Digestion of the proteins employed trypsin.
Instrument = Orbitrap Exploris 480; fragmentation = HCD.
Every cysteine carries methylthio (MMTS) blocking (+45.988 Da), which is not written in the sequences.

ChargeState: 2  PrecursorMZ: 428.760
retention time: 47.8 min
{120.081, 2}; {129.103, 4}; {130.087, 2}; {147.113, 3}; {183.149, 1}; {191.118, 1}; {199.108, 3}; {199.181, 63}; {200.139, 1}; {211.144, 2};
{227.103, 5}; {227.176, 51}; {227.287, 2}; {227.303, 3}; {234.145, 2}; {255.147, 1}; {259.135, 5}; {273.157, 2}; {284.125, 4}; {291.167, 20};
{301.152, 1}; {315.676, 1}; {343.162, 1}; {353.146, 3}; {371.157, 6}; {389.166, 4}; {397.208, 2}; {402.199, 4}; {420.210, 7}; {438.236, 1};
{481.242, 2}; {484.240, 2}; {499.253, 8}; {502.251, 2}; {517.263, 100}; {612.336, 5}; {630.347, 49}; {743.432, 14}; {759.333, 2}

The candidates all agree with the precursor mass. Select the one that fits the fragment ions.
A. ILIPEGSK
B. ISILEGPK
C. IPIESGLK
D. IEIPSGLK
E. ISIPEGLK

Answer: A
In terms of matched b and y ions, the counts are 10 for A, 2 for B, 3 for C, 2 for D and 2 for E.

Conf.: secure
Assignments: [(147.113, "y1"), (234.145, "y2"), (291.167, "y3"), (420.210, "y4"), (517.263, "y5"), (259.135, "y5++"), (630.347, "y6"), (315.676, "y6++"), (743.432, "y7"), (227.176, "b2"), (129.103, "y1-H2O"), (130.087, "y1-NH3"), (273.157, "y3-H2O"), (402.199, "y4-H2O"), (499.253, "y5-H2O"), (612.336, "y6-H2O"), (199.181, "a2"), (183.149, "internal-IP-CO"), (199.108, "internal-PE-CO"), (211.144, "internal-IP"), (227.103, "internal-PE"), (284.125, "internal-PEG"), (371.157, "internal-PEGS"), (397.208, "internal-IPEG")]